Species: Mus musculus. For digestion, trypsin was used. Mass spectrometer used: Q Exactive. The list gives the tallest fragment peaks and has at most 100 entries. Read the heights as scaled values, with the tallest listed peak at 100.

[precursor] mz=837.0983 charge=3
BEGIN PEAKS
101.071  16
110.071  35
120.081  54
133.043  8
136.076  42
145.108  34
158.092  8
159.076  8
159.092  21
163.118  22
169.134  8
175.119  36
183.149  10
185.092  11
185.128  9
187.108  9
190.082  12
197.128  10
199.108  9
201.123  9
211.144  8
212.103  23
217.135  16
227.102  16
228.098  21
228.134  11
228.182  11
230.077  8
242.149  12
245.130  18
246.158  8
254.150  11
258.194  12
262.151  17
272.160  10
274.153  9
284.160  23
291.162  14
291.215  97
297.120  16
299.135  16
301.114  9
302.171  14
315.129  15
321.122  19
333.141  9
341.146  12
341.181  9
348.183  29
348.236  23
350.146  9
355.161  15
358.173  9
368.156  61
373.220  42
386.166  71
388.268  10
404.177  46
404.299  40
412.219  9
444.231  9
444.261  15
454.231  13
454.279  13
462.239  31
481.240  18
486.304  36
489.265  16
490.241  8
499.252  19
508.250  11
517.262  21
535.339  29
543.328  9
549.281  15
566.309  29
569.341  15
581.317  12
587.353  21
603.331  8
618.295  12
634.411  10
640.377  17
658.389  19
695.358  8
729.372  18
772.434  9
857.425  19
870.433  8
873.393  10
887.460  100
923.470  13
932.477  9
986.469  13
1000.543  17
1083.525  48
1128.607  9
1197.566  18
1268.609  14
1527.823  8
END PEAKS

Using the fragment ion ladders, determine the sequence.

The 3+ precursor at m/z 837.0983 corresponds to a neutral mass of 2508.273 Da.

y series, reading in from the C-terminus, initial value water plus a proton (19.018):
y1 175.119: +156.101 = R
y ion 566.309: +391.190 = an unread stretch
y ion 729.372: +163.063 = Y
y ion 857.425: +128.053 = Q
y ion 986.469: +129.044 = E
y ion 1083.525: +97.056 = P
y ion 1197.566: +114.041 = N
y ion 1268.609: +71.043 = A
From the end of the y ladder to the whole peptide (MH+): 1240.67 = an unread stretch

b ions in order from the N-terminus, measured from a proton (1.007):
b1 258.194: +257.187 = L/I with the terminal +144.10
b2 373.220: +115.026 = D
b3 486.304: +113.084 = L/I
b4 587.353: +101.049 = T
b5 658.389: +71.036 = A
b6 772.434: +114.045 = N
b7 887.460: +115.026 = D
b8 1000.543: +113.083 = L/I
b9 1128.607: +128.064 = Q

The complement of y 1268.609 lies 113.07 from b 1128.607: L/I

From these steps alone: (itraq4)-LDLTANDLQLANPEQY{391.190}R. Each L may be isoleucine.

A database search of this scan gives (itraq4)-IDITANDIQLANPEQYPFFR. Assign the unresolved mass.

391.190 Da is PFF, whose residues add up to 391.190.
Whole peptide: calculated 2508.277 Da, measured 2508.273.

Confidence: 99%
Fragment ions: {"175.119": "y1", "566.309": "y4", "729.372": "y5", "857.425": "y6", "986.469": "y7", "1083.525": "y8", "1197.566": "y9", "1268.609": "y10", "258.194": "b1", "373.220": "b2", "486.304": "b3", "587.353": "b4", "658.389": "b5", "772.434": "b6", "887.460": "b7", "1000.543": "b8", "1128.607": "b9", "158.092": "y1-NH3", "549.281": "y4-NH3", "569.341": "b4-H2O", "640.377": "b5-H2O", "870.433": "b7-NH3", "301.114": "int AND", "341.146": "int NPE", "355.161": "int PEQ", "101.071": "imm Q", "120.081": "imm F", "136.076": "imm Y", "145.108": "whole tag"}